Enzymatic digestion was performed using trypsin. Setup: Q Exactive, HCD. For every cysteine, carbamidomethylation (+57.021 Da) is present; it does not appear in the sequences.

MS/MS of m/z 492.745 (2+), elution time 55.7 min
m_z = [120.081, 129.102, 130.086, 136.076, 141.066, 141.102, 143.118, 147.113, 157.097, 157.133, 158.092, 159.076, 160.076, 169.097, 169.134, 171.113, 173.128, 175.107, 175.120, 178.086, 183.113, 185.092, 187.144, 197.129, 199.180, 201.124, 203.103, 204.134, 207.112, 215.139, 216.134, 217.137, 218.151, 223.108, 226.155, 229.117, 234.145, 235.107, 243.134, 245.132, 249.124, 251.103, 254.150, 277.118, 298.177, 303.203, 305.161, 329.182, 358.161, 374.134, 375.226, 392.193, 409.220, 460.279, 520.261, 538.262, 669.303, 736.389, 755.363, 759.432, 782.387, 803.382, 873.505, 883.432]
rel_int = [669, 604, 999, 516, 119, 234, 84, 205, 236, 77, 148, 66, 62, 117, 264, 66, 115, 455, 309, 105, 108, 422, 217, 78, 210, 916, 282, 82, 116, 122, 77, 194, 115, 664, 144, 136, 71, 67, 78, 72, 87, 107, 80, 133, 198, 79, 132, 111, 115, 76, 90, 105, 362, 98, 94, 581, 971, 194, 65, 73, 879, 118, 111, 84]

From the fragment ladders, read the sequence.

The neutral mass calculated from the precursor m/z 492.745 and charge 2+ is 983.475 Da.

y series | from C-terminus | start H2O + H+ (19.018):
y1 175.120: +156.102 = R
y3 409.220: +234.100 = a gap that may be A + Y, or F + S, or H + P (this step gives no order)
y4 538.262: +129.042 = E
y5 669.303: +131.041 = M
y6 782.387: +113.084 = L/I
y7 883.432: +101.045 = T
Going from the last y ion to the whole peptide (MH+): 101.05 = T

Combined: TTLME[234.100]R. These steps give only the mass of each gap. Read L as L or I.

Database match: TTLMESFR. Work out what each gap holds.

234.100 Da is SF, whose residues add up to 234.100.
Whole peptide: calculated 983.475 Da, measured 983.475.

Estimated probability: 0.99
Ion assignments: imm F at 120.081, y1-NH3+ at 158.092, a2+ at 175.107, y1+ at 175.120, b2-H2O+ at 185.092, b2+ at 203.103, b3-H2O+ at 298.177, y2-NH3+ at 305.161, y3-NH3+ at 392.193, y3+ at 409.220, y4+ at 538.262, y5+ at 669.303, y6+ at 782.387, y7+ at 883.432